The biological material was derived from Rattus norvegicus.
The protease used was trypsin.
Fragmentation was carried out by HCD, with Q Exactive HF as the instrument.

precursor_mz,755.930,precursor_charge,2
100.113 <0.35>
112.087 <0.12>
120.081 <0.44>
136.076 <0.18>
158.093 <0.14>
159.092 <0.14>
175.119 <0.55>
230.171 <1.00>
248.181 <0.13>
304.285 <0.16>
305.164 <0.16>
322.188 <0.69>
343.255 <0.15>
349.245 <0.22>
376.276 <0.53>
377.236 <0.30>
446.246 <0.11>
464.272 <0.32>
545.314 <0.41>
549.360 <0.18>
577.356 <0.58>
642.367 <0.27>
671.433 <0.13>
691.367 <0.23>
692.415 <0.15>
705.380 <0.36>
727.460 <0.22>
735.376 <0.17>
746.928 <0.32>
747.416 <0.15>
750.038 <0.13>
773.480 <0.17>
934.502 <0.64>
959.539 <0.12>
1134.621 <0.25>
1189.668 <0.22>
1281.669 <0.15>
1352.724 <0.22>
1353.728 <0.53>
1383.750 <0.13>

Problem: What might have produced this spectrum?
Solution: {"(+229.16)-FSLPVSLSEFR": 0.99}

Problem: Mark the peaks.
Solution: intact tag (230.171); y2 (322.188); y8 (934.502); b3 (577.356); y1 (175.119); F immonium (120.081); b2 (464.272); precursor-H2O++ (746.928); b1 (377.236); y10 (1134.621); b9 (1189.668); a1 (349.245); a3 (549.360); b5 (773.480); y2-NH3 (305.164); precursor-NH3++ (747.416); y1-NH3 (158.093); R-NH3 immonium (112.087)

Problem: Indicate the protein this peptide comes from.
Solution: GATOR complex protein NPRL3 (Nprl3, A0A8I6AV56), residues 381 to 391.

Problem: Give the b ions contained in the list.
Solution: b1, b2, b3, b5 and b9.

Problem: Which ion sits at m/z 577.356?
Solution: The signal at m/z 577.356 corresponds to b3, namely the first 3 residues (FSL), charge 1+.